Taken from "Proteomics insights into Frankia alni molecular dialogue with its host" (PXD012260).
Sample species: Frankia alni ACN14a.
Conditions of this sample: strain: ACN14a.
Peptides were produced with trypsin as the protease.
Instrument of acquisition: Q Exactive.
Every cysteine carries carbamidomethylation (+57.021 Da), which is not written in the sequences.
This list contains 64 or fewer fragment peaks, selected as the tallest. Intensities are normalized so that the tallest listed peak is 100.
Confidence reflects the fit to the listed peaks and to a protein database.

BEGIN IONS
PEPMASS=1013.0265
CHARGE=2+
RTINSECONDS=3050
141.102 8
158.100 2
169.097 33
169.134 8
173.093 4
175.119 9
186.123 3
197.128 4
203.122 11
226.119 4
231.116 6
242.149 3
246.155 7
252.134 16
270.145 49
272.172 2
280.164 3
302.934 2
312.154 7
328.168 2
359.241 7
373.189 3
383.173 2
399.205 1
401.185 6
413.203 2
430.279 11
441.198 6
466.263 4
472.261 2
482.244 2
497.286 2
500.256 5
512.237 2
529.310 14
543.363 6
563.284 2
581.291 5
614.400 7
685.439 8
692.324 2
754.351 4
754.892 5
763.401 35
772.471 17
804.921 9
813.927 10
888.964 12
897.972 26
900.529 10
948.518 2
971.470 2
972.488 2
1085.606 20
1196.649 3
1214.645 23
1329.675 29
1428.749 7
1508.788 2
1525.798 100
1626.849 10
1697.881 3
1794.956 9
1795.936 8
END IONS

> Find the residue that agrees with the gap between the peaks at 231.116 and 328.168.
The peaks are 97.052 apart, matching proline (P) with residue mass 97.053.

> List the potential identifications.
MVPATPVDEANQSAALALAR, probability 99%

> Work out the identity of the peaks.
internal PA-CO at 141.102, internal PA at 169.097, internal VP-CO at 169.134, internal AT at 173.093, y1 at 175.119, internal VP at 197.128, a2 at 203.122, b2 at 231.116, y2 at 246.155, internal PAT-H2O at 252.134, internal PAT at 270.145, internal PVD at 312.154, b3 at 328.168, y3 at 359.241, b4 at 399.205, internal TPVD at 413.203, y4 at 430.279, internal PVDE at 441.198, internal PATPV at 466.263, a5 at 472.261, b5-H2O at 482.244, b5 at 500.256, internal PVDEA at 512.237, y5 at 543.363, internal PATPVD at 581.291, y6 at 614.400, y7 at 685.439, y15-NH3^2 at 754.892, y15^2 at 763.401, y8 at 772.471, y16-H2O^2 at 804.921, y16^2 at 813.927, y18-H2O^2 at 888.964, y18^2 at 897.972, y9 at 900.529, y11 at 1085.606, y12-H2O at 1196.649, y12 at 1214.645, y13 at 1329.675, y14 at 1428.749, y15-NH3 at 1508.788, y15 at 1525.798, y16 at 1626.849, y17 at 1697.881, y18 at 1794.956

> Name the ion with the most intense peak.
Peak at m/z 1525.798, assigned y15: the last 15 residues (PVDEANQSAALALAR), charge 1+.

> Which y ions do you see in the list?
y1, y2, y3, y4, y5, y6, y7, y8, y9, y11, y12, y13, y14, y15, y16, y17 and y18.